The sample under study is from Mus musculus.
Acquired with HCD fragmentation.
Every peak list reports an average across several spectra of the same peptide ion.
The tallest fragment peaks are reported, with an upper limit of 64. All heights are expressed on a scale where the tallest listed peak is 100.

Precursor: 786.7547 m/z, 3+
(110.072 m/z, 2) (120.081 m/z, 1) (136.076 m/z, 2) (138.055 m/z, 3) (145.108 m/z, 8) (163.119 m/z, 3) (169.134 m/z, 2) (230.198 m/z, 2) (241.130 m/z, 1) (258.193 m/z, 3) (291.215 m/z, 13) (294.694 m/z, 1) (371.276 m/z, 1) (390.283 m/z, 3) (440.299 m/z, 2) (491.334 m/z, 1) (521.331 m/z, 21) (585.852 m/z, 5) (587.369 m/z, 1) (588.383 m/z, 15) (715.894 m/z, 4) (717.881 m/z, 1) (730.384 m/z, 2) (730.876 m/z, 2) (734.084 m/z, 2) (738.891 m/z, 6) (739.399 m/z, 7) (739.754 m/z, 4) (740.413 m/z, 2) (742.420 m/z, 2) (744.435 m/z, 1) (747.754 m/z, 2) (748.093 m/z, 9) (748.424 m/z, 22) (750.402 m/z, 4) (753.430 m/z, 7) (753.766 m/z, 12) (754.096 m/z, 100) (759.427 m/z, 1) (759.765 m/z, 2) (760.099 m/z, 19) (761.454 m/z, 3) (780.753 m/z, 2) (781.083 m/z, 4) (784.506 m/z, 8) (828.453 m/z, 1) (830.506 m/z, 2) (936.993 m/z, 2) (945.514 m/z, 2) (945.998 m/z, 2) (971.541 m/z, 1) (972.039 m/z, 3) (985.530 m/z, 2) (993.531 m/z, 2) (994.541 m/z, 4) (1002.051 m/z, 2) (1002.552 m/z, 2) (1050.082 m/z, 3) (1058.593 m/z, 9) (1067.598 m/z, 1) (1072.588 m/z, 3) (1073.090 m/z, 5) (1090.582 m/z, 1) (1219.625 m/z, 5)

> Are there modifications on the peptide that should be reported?
Yes, the peptide is modified: an iTRAQ 4-plex tag on the N-terminus, phosphorylation on S6 and an iTRAQ 4-plex tag on K17.

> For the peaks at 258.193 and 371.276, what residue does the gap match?
The difference is 113.083, which corresponds to leucine or isoleucine (L/I), residue mass 113.084.

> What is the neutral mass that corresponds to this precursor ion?
2357.242 Da, i.e. (m/z − 1.00728) × 3.

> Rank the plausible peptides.
(itraq4)-LLSFRS(ph)MEETRPVPTVK(itraq4) [probable, 85%]; (itraq4)-LLS(ph)FRSMEETRPVPTVK(itraq4) [outside chance, 15%]
Positional isomers that this scan does not fully resolve.

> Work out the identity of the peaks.
  120.081 immonium F
  145.108 intact tag
  230.198 a1
  258.193 b1
  291.215 y1
  294.694 y4²⁺
  371.276 b2
  390.283 y2
  440.299 b3-H2O
  491.334 y3
  521.331 y8²⁺
  585.852 y9²⁺
  587.369 b4-H2O
  588.383 y4
  715.894 y11²⁺
  738.891 b11-H3PO4²⁺
  739.399 b11-H3PO4²⁺+i
  750.402 y12-H3PO4²⁺
  754.096 prec-H3PO4³⁺
  780.753 prec-H2O³⁺
  781.083 prec-NH3³⁺
  784.506 y6
  828.453 y13-H3PO4²⁺
  830.506 b6-H3PO4
  985.530 b16-H3PO4²⁺
  1002.051 y16-H3PO4²⁺
  1002.552 y16-H3PO4²⁺+i
  1090.582 b8-H3PO4
  1219.625 b9-H3PO4

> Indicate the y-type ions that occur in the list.
y1, y2, y3, y4, y6, y8, y9 and y11.